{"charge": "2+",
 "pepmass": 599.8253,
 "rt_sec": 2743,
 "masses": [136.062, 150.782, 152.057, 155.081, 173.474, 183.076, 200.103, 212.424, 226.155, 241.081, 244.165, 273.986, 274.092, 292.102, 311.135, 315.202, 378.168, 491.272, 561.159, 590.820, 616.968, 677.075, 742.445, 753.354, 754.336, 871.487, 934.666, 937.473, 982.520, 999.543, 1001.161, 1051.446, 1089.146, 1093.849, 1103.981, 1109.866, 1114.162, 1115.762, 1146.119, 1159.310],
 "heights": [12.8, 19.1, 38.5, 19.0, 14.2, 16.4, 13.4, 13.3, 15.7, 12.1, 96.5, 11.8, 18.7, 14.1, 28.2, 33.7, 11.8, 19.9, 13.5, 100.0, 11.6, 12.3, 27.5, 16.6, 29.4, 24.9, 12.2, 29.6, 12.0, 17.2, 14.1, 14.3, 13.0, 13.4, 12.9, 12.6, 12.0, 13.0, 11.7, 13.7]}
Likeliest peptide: QAQESNLLAPK
Est. probability: 0.99
Chemical formula: C51H87N15O18
Calculated mass: 1197.6354 Da
Precursor mass error: +0.6 ppm
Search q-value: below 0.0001
From protein: Uncharacterized protein (CHLRE_06g283850v5, A0A2K3DPZ5)
Location: 187-197
Species: Chlamydomonas reinhardtii
Measured neutral mass: 1197.636 Da
Order not shown by the fragments: Q1-A2, S5-L8, P10-K11
Fragment assignments:
* 590.820 = precursor-H2O 2+
* 244.165 = y2
* 315.202 = y3
* 937.473 = b9-H2O
* 754.336 = b7-NH3
* 311.135 = b3-NH3
* 742.445 = y7
* 871.487 = y8
* 491.272 = y9-H2O 2+
* 999.543 = y9
* 753.354 = b7-H2O
* 183.076 = b2-NH3
* 226.155 = y2-H2O
* 200.103 = b2
* 982.520 = y9-NH3

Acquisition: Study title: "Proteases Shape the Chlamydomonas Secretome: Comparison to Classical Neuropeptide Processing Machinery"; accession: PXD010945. The material is from Chlamydomonas reinhardtii. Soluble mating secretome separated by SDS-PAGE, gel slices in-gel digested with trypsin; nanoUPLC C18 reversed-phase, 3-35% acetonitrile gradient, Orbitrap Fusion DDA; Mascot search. Recorded for this sample: material: soluble secretome of mating gametes; extract: SDS-PAGE gel slice, tryptic digest. Proteolysis was carried out with trypsin. Recorded on Orbitrap Fusion.